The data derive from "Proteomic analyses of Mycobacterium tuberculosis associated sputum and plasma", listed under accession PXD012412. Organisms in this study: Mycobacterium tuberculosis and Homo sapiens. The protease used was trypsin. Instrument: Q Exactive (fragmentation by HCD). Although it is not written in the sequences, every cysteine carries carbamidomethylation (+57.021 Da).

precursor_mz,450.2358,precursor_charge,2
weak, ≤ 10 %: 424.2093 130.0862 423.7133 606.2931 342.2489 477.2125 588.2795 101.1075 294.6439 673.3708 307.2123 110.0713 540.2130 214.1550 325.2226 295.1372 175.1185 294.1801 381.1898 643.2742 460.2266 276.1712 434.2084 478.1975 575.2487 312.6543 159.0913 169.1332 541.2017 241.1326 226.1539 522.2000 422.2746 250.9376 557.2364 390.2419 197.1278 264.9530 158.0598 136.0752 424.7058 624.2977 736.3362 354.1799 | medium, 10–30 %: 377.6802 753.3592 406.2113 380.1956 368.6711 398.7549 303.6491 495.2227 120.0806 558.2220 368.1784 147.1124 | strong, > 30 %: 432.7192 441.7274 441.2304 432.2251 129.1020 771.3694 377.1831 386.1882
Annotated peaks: a1 101.1075, imm F 120.0806, y1-H2O 129.1020, y1-NH3 130.0862, y1 147.1124, int PV-CO 169.1332, int PV 197.1278, b2 226.1539, y2-H2O 276.1712, y2 294.1801, b5-H2O^2 294.6439, b5-NH3^2 295.1372, b5^2 303.6491, b3-H2O 307.2123, b3 325.2226, b6-H2O^2 368.1784, b6-NH3^2 368.6711, b6^2 377.1831, y6^2 386.1882, y3 422.2746, prec-H2O^2 441.2304, prec-NH3^2 441.7274, b4 478.1975, y4-H2O 557.2364, y4-NH3 558.2220, y4 575.2487, b5-H2O 588.2795, b5 606.2931, b6-NH3 736.3362, b6 753.3592, y6 771.3694
Best hit: KPVDKFK + a calcium ion in place of two protons (+37.947 Da) (site open)
Estimated confidence: 90%
From protein: Lactotransferrin (LTF, P02788); Organism: Homo sapiens; Measured neutral mass: 898.457 Da